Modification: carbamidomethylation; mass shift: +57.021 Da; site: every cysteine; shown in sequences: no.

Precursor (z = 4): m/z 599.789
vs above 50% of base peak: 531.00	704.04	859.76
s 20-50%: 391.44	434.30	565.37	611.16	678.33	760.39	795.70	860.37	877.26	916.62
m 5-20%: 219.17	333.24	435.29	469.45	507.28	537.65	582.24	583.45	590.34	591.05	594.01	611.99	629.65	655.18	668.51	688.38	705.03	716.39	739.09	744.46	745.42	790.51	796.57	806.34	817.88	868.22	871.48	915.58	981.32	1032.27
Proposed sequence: YHHEVDPDEVNALAQLMTWK (prob. 99%)
Elemental formula: C107H158N28O33S
Explained intensity: 60%
Bond coverage: 11 of 19
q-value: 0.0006
Source protein: Glutamate dehydrogenase 1, mitochondrial (GDH1, Q852M0)
Location: 71-90
Taxon: Oryza sativa
Precursor neutral mass: 2395.127 Da
Fragment ions:
333.24,y2
434.30,y3
565.37,y4
678.33,y5
806.34,y6
877.26,y7
915.58,y16^2
391.44,b6^2
611.16,b10^2
668.51,b11^2
704.04,b12^2
795.70,b14^2
531.00,b14^3
859.76,b15^2
916.62,b16^2
655.18,b17^3

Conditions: The sample was prepared from Oryza sativa. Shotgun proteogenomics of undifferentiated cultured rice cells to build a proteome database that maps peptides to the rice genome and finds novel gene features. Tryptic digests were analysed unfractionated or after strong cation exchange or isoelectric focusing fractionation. The sample: material: undifferentiated cultured cells; extract: tryptic digest. The proteins were cleaved with trypsin. MS instrument: LTQ Orbitrap. Low-resolution MS/MS; allow 0.5 m/z on fragment masses.